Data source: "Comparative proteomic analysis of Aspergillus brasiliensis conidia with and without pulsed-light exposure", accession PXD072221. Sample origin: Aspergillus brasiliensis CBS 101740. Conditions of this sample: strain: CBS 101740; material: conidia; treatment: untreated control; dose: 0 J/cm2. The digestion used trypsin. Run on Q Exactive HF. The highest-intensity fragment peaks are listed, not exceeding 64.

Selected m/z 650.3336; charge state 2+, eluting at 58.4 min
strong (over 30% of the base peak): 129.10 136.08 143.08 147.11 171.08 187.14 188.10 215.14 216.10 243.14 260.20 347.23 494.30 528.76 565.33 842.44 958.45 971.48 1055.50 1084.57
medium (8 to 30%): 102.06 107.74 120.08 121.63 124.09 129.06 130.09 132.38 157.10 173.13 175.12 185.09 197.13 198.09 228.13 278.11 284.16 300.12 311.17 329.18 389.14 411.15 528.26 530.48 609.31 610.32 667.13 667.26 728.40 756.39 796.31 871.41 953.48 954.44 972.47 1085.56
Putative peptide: NTLENYAFSLK
Confidence: 0.99
Calculated mass: 1298.6507 Da
Error: +1.5 ppm
Bond coverage: 9 of 10
Protein: Endoplasmic reticulum chaperone BIP (ASPBRDRAFT_25437, A0A1L9V1X6)
Species: Aspergillus brasiliensis
Order not shown by the fragments: N1-T2
Fragment matches: imm E 102.06, imm F 120.08, y1-H2O 129.10, y1-NH3 130.09, imm Y 136.08, y1 147.11, internal TL-CO 187.14, a2 188.10, internal TL-H2O 197.13, b2-H2O 198.09, internal TL 215.14, b2 216.10, internal LE 243.14, y2 260.20, internal NY 278.11, b3-H2O 311.17, b3 329.18, y3 347.23, y4 494.30, y5 565.33, y6 728.40, y7 842.44, y8-H2O 953.48, y8-NH3 954.44, y8 971.48, y9 1084.57